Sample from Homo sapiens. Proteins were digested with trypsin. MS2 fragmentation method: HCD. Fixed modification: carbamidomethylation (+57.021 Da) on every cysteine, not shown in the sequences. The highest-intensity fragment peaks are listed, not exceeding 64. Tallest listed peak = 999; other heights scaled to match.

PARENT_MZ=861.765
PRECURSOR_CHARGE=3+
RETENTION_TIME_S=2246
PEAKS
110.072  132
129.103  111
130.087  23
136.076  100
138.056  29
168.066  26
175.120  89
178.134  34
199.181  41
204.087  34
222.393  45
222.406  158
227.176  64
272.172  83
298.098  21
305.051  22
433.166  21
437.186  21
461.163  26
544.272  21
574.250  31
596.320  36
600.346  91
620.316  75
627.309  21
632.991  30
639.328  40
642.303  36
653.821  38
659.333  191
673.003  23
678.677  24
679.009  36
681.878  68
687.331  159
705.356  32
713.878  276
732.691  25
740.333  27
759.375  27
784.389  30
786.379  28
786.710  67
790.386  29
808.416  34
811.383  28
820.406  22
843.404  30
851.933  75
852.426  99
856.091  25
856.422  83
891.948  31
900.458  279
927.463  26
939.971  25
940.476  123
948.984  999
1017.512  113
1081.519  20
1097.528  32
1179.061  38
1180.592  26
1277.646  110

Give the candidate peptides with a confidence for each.
* LLYCHPPPGRDPVTFQHQHQR [confident]

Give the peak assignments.
948.984 y16++; 900.458 y15++; 659.333 a5+; 687.331 b5+; 110.072 immonium H; 940.476 y16-NH3++; 1017.512 y17++; 1277.646 y10+; 136.076 immonium Y; 175.120 y1+; 851.933 y14++; 620.316 int PPPGRD; 786.710 y19+++ 13C; 227.176 b2+; 199.181 a2+; 639.328 y10++; 1179.061 y19++; 653.821 b11++; 1097.528 y18++; 705.356 y5+; 574.250 int LYCH; 891.948 y15-NH3++; 784.389 b6+; 786.379 y19+++; 1180.592 y9+; 461.163 int YCH; 856.091 parent-NH3+++; 939.971 b16++; 437.186 int LYC; 298.098 int CH